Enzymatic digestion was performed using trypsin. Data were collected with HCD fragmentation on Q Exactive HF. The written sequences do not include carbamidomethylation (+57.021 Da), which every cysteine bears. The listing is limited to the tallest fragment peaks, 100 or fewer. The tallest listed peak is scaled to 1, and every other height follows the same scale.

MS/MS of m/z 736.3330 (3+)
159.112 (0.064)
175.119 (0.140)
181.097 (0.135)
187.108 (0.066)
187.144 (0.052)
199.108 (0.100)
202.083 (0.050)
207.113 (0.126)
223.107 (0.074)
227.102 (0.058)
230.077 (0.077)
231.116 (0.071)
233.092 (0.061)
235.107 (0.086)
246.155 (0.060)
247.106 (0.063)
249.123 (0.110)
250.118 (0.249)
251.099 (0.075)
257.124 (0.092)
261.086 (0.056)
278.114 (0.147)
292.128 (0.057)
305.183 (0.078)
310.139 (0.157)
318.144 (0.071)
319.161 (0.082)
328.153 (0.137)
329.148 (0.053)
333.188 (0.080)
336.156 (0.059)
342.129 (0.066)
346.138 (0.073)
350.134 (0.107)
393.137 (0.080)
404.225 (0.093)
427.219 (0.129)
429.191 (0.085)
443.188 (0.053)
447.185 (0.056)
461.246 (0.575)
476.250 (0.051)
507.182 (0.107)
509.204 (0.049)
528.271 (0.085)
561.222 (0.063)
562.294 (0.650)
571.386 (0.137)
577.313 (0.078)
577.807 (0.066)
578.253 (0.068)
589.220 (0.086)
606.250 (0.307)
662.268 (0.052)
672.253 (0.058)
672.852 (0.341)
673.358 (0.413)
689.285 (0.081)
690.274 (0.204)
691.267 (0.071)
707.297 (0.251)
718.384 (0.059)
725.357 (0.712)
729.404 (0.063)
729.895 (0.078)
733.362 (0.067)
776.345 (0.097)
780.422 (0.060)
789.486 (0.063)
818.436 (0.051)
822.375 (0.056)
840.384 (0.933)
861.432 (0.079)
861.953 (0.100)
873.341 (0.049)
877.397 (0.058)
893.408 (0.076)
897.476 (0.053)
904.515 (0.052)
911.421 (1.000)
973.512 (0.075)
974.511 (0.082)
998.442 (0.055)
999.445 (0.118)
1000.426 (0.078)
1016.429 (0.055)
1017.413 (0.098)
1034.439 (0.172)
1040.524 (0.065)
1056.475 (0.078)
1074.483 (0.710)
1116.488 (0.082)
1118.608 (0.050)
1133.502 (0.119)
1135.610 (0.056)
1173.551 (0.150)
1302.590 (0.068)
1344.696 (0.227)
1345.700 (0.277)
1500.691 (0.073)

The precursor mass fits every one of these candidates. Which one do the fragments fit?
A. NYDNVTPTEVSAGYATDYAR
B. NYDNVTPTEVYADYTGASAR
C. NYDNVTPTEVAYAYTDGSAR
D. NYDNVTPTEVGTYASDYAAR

B
Matches among the b and y ions: 13 for A, 20 for B, 15 for C and 13 for D.

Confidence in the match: firm
Fragment assignments: 911.421 -> y9+, 840.384 -> y8+, 725.357 -> y7+, 1074.483 -> y10+, 562.294 -> y6+, 461.246 -> y5+, 606.250 -> b5+, 707.297 -> b6+, 250.118 -> a2+, 690.274 -> b6-NH3+, 1034.439 -> b9+, 1173.551 -> y11+, 278.114 -> b2+, 175.119 -> y1+, 181.097 -> int. TP-H2O, 427.219 -> int. PTEV, 207.113 -> int. YA-CO, 1133.502 -> b10+, 350.134 -> int. YAD, 507.182 -> b4+, 199.108 -> int. TP, 1017.413 -> b9-NH3+, 404.225 -> y4+, 589.220 -> b5-NH3+, 235.107 -> int. YA, 1116.488 -> b10-NH3+, 689.285 -> b6-H2O+, 393.137 -> b3+, 333.188 -> y3+, 1056.475 -> y10-H2O+, 230.077 -> int. DN, 893.408 -> y9-H2O+, 1500.691 -> y14+, 1302.590 -> y12+, 578.253 -> a5+, 246.155 -> y2+, 261.086 -> b2-NH3+, 822.375 -> y8-H2O+, 1016.429 -> b9-H2O+, 329.148 -> int. DNV, 202.083 -> int. DN-CO
Further peaks fit a co-eluting peptide: EFSYSNYQQAYTLPEDVDKDKISAK, 4+, precursor 735.60. Ions: 305.183 -> y3+, 789.486 -> y7+, 1118.608 -> y10+, 1344.696 -> y12+